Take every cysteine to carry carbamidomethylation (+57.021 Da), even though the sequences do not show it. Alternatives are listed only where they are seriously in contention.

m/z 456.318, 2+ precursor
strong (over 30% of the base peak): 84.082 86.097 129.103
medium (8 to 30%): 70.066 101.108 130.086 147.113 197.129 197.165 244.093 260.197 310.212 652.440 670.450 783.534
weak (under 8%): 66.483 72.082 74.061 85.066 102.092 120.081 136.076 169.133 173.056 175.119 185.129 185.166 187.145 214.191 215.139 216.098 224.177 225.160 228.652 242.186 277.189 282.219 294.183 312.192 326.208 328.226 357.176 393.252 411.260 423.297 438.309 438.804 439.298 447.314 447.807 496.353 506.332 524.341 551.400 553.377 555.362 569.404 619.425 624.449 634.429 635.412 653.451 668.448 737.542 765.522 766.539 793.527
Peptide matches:
1) KLTLPVIK, probability 99%
PTMs: none | Theoretical neutral mass: 910.6215 Da | Share of listed intensity explained: 85% | Bonds covered: 6 of 7 | Species: Paracoccus denitrificans | Neutral mass: 910.621 Da
Peaks accounted for:
Imm-P: 70.066
Imm-V: 72.082
Imm-T: 74.061
Imm-K-17: 84.082
Imm-L/I: 86.097
a_1: 101.108
y_1-18: 129.103
y_1-17: 130.086
y_1: 147.113
int PV-28: 169.133
int LT-28: 187.145
int PV: 197.129
a_2: 214.191
int LT: 215.139
b_2-18: 224.177
b_2-17: 225.160
b_2: 242.186
y_2: 260.197
b_5^2: 277.189
int TLP-18: 294.183
int LPV: 310.212
int TLP: 312.192
b_3-17: 326.208
int LTL: 328.226
int TLPV: 411.260
int LPVI: 423.297
b_4-18: 438.309
parent-18^2: 447.314
parent-17^2: 447.807
y_5: 569.404
a_6: 624.449
b_6-18: 634.429
b_6-17: 635.412
b_6: 652.440
y_6: 670.450
b_7: 765.522
y_7: 783.534
Further peaks fit a co-eluting peptide: DGALVPALR (2+, m/z 456.27): b_2 173.056, y_1 175.119, b_3 244.093, b_4 357.176, y_5 555.362, y_6 668.448

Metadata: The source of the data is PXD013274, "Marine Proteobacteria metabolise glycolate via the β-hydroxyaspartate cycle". This one is from Paracoccus denitrificans PD1222. The sample: strain: PD1222; material: cells; time: mid-exponential phase; extract: SDS lysate, tryptic peptides (SP3). Enzyme: trypsin. Measurements were performed with Q Exactive as the instrument.